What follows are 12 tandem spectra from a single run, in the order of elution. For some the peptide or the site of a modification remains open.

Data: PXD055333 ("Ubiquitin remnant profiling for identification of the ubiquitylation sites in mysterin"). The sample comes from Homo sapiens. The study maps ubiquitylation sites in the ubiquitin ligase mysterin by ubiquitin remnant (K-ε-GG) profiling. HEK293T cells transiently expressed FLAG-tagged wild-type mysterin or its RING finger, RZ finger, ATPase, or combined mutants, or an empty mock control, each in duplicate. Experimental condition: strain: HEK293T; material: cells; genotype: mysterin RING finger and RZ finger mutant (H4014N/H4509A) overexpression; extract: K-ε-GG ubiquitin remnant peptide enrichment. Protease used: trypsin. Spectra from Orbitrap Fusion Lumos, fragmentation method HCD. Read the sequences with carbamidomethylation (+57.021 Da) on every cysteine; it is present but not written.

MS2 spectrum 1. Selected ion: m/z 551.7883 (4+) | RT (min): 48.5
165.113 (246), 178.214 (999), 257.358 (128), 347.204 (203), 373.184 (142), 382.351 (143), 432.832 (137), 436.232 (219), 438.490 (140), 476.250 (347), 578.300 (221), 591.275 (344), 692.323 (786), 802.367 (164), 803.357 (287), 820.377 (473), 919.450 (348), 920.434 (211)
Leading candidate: IQEFKPSNK[+114.0429]VVQTDETAR [55%]; or IQEFK[+114.0429]PSNKVVQTDETAR [35%]
Peaks accounted for, assuming the first:
347.204: y3
476.250: y4
591.275: y5
692.323: y6
802.367: y7-H2O
803.357: y7-NH3
820.377: y7
919.450: y8

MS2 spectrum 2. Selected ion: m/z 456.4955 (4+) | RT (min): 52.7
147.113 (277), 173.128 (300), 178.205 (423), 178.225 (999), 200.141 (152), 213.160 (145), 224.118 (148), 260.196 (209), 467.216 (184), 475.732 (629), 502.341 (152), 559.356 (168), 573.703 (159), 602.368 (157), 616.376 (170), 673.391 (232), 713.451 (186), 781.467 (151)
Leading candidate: CPNLTHLNLSGNK[+114.0429]IK [90%]
Peaks accounted for:
147.113: y1
260.196: y2
467.216: b4-H2O
475.732: b8(2+)
502.341: y3
616.376: y4
673.391: y5

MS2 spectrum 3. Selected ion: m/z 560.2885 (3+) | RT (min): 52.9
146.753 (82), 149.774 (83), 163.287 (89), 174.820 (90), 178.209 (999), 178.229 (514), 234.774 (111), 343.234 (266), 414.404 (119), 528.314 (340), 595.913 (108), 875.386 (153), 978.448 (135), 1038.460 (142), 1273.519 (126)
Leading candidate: MK[+114.0429]ETAEAYLGQPVK [90%]
Peaks accounted for:
343.234: y3
528.314: y5
875.386: b7
1038.460: b8

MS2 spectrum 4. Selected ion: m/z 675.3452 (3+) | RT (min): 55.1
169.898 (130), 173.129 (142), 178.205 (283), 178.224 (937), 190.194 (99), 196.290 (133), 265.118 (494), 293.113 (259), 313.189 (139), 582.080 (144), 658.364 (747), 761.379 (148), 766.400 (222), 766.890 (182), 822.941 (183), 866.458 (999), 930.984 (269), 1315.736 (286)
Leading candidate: YESLTDPSKLDSGK[+114.0429]ELK [40%]; or YESLTDPSK[+114.0429]LDSGKELK [25%]; or YESLTDPSKLDSGKELK[+114.0429] [25%]
Peaks accounted for, assuming the first:
265.118: a2
293.113: b2
313.189: int(PSK)
658.364: y11(2+)
766.400: y13(2+)
822.941: y14(2+)
866.458: y15(2+)
930.984: y16(2+)

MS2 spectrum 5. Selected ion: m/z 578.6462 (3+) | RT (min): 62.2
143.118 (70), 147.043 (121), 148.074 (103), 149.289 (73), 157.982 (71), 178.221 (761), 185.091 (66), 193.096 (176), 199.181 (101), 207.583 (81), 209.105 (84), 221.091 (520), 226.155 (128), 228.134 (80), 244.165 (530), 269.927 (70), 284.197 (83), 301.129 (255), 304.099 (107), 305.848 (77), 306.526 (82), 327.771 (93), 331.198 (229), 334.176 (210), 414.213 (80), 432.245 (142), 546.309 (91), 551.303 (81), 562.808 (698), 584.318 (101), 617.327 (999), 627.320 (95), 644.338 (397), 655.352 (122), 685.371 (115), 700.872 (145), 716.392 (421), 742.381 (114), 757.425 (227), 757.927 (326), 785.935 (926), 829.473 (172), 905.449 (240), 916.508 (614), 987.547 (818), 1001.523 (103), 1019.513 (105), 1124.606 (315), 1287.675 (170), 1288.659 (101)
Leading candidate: YGLIYHASLVGQTSPK [99%]
Peaks accounted for:
185.091: int(SP)
193.096: a2
209.105: int(HA)
221.091: b2
226.155: y2-H2O
244.165: y2
284.197: int(GLI)
301.129: int(YH)
331.198: y3
334.176: b3
414.213: int(IYH)
432.245: y4
562.808: y11(2+)
617.327: y6
644.338: y12(2+)
700.872: y13(2+)
716.392: y7
757.425: y14(2+)
757.927: y14(2+) iso1
785.935: y15(2+)
829.473: y8
905.449: b8
916.508: y9
987.547: y10
1124.606: y11
1287.675: y12

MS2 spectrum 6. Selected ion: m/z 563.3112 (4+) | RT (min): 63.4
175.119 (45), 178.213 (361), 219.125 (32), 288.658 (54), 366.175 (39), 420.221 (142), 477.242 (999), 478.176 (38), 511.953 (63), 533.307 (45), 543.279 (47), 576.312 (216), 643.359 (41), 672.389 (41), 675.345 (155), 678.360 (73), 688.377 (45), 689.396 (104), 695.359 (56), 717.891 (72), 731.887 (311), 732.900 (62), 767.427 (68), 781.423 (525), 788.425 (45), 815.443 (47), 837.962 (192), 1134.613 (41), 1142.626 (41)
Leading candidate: DAKLDK[+114.0429]AQIHDLVLVGGSTR [80%]; or DAK[+114.0429]LDKAQIHDLVLVGGSTR [10%]
Peaks accounted for, assuming the first:
175.119: y1
288.658: y6(2+)
366.175: int(IHD)
420.221: y4
477.242: y5
543.279: b5
576.312: y6
675.345: b11(2+)
689.396: y7
731.887: b12(2+)
781.423: b13(2+)
837.962: b14(2+)

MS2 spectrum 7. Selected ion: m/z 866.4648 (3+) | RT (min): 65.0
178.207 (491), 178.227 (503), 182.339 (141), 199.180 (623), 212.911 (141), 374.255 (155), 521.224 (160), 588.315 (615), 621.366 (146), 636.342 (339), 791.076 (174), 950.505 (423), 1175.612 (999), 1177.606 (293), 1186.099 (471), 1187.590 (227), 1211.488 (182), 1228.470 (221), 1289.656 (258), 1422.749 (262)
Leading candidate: LIGDAAK[+114.0429]NQVALNPQNTVFDAKR [90%]
Peaks accounted for:
199.180: a2
374.255: y3
588.315: y10(2+)
636.342: y5
791.076: y21(3+)
950.505: y8
1175.612: y10
1177.606: y21-NH3(2+)
1186.099: y21(2+)
1289.656: y11
1422.749: b13

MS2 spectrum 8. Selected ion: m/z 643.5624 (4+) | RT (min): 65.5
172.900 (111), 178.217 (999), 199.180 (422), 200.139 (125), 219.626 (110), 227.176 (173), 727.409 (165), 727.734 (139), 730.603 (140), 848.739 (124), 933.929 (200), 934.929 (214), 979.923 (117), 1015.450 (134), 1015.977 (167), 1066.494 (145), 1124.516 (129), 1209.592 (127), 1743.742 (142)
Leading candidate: IIVDTYGGWGAHGGGAFSGK[+114.0429]DYTK [45%]; or IIVDTYGGWGAHGGGAFSGKDYTK[+114.0429] [15%]
Peaks accounted for, assuming the first:
199.180: a2
227.176: b2
933.929: y18(2+)
1015.450: y19(2+)

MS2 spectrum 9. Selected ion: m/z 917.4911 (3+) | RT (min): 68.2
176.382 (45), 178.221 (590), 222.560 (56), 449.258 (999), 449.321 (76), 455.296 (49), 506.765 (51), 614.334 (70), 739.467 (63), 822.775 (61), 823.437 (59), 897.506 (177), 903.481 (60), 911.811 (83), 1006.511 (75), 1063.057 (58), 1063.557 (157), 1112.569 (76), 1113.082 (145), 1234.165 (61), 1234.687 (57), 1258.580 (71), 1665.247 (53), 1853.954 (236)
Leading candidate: GNIK[+114.0429]VLMATNRPDTLDPALMRPGR [60%]
Peaks accounted for:
449.258: y8(2+)
455.296: int(IK[+114.0429]V)
506.765: y9(2+)
822.775: y21(3+)
897.506: y8
911.811: precursor-NH3(3+)
1006.511: y18(2+)
1063.057: y19(2+)
1112.569: y20(2+)
1853.954: b16

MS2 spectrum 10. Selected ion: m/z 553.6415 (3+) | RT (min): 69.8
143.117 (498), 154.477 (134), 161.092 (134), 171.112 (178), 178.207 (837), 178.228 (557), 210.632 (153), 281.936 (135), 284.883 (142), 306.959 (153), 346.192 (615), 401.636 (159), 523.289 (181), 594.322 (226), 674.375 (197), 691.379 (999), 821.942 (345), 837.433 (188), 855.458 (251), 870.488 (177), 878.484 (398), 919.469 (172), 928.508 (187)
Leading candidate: ELK[+114.0429]EALGIPAAASFK [90%]
Peaks accounted for:
346.192: y7(2+)
523.289: y5
594.322: y6
691.379: y7
855.458: b7

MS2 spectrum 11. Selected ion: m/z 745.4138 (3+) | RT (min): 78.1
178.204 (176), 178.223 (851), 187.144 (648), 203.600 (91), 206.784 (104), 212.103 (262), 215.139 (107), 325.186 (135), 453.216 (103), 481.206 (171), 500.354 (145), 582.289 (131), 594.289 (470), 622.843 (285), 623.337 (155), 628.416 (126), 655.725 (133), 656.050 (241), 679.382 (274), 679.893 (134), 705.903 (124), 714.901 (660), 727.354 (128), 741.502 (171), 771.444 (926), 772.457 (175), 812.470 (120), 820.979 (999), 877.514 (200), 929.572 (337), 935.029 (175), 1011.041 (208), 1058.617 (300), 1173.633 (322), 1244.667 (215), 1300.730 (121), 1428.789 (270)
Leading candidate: [-17.0265]-QASPNIVIALAGNK[+114.0429]ADLASKR [50%]; or [-17.0265]-QASPNIVIALAGNKADLASK[+114.0429]R [40%]
Peaks accounted for, assuming the first:
212.103: int(PN)
325.186: int(PNI)
481.206: b5
594.289: b6
622.843: y11(2+)
679.382: y12(2+)
705.903: y13-H2O(2+)
714.901: y13(2+)
771.444: y14(2+)
812.470: y15-NH3(2+)
820.979: y15(2+)
877.514: y16(2+)
1173.633: y10
1244.667: y11
1428.789: y13

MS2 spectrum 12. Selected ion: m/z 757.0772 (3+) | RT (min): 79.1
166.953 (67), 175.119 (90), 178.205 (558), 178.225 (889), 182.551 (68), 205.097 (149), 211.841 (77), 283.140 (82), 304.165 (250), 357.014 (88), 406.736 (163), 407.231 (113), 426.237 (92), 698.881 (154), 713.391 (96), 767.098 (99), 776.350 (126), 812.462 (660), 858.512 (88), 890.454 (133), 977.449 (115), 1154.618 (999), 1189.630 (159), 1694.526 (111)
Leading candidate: FGVVLDEIK[+114.0429]PSSAPELQAVR [90%]
Peaks accounted for:
175.119: y1
205.097: b2
304.165: b3
406.736: y7(2+)
698.881: y12(2+)
812.462: y7
890.454: b16-NH3(2+)
1154.618: y11